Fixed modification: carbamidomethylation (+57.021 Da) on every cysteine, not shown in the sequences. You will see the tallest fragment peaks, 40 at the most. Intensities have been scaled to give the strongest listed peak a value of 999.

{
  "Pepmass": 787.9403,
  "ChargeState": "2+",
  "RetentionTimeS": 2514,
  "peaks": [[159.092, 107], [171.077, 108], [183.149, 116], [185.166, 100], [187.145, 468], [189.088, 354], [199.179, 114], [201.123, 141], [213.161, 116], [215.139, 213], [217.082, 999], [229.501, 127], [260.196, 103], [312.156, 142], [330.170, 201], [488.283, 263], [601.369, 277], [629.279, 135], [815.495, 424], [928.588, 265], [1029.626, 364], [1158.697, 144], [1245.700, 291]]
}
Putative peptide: SELSETLTILNNLK
Probability correct: 99%
Alternative assignments: -
Molecular formula: C68H119N17O25
Mass error: +6.2 ppm
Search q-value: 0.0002
Measured neutral mass: 1573.866 Da
Peak assignments: 260.20 (y2); 488.28 (y4); 601.37 (y5); 815.50 (y7); 928.59 (y8); 1029.63 (y9); 1245.70 (y11); 217.08 (b2); 330.17 (b3); 312.16 (b3-H2O); 629.28 (b6-H2O); 189.09 (a2); 187.15 (internal-TL-CO); 201.12 (internal-LS); 215.14 (internal-TL)

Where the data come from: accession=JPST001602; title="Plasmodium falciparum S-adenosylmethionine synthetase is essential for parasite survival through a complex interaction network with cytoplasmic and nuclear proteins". Conditions of this sample: organism: Plasmodium falciparum; strain: NF54; extract: streptavidin pull-down of biotinylated proteins; method: nanoLC-MS/MS Orbitrap Exploris 480 DDA positive mode. Digestion of the proteins employed trypsin. Fragmentation | HCD.